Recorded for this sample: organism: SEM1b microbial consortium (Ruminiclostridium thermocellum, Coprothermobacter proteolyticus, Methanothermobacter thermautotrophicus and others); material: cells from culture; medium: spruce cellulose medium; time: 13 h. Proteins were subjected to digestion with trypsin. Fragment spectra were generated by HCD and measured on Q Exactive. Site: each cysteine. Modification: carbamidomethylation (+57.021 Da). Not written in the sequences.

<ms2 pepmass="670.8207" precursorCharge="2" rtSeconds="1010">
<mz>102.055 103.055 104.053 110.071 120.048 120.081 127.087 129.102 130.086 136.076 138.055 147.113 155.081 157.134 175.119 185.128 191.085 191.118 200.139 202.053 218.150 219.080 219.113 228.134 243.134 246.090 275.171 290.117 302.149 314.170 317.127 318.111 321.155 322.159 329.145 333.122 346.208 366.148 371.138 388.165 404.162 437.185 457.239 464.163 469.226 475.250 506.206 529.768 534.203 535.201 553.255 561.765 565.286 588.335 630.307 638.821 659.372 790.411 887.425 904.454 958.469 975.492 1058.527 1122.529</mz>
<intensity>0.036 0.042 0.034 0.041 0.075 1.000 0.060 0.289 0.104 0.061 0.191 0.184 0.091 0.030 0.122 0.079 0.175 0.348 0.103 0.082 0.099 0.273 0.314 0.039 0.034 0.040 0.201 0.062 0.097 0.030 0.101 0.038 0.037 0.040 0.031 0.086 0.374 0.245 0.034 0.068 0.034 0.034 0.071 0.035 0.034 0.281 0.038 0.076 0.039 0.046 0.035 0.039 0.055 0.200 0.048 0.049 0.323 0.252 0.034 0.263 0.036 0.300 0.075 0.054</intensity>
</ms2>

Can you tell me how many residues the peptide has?
13 residues.

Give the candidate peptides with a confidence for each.
FAM[Oxidation]ANMAIEAGAK
Estimated confidence: 99%

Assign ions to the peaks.
  102.06 imm. E
  104.05 imm. M
  120.08 imm. F
  129.10 y1-H2O
  130.09 y1-NH3
  147.11 y1
  157.13 int AI-CO
  185.13 int AI
  191.09 int AM[Oxidation]-CO
  191.12 a2
  200.14 y2-H2O
  218.15 y2
  219.08 int AM[Oxidation]
  219.11 b2
  243.13 int IE
  246.09 int NM
  275.17 y3
  290.12 int AM[Oxidation]A
  302.15 b3-CH4SO
  314.17 int AIE
  317.13 int ANM
  329.15 int EAGA
  333.12 int M[Oxidation]AN
  346.21 y4
  366.15 b3
  388.17 int ANMA
  404.16 int AM[Oxidation]AN
  437.19 b4
  457.24 y5-H2O
  464.16 int M[Oxidation]ANM
  475.25 y5
  529.77 y11-CH4SO²⁺
  534.20 b5-NH3
  553.26 y11-NH3²⁺
  561.77 y11²⁺
  588.34 y6
  638.82 precursor-CH4SO²⁺
  659.37 y7
  790.41 y8
  887.43 y9-NH3
  904.45 y9
  958.47 y10-NH3
  975.49 y10
  1058.53 y11-CH4SO
  1122.53 y11

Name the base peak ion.
The ion at m/z 120.081 is imm. F, corresponding to the immonium ion of phenylalanine.

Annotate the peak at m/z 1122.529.
Ion y11 is the peak at m/z 1122.529: the last 11 residues (MANMAIEAGAK), charge 1+.

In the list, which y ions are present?
y1, y2, y3, y4, y5, y6, y7, y8, y9, y10 and y11.

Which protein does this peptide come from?
3-isopropylmalate dehydratase large subunit (leuC, A3DHI4, Acetivibrio thermocellus), residues 212 to 224.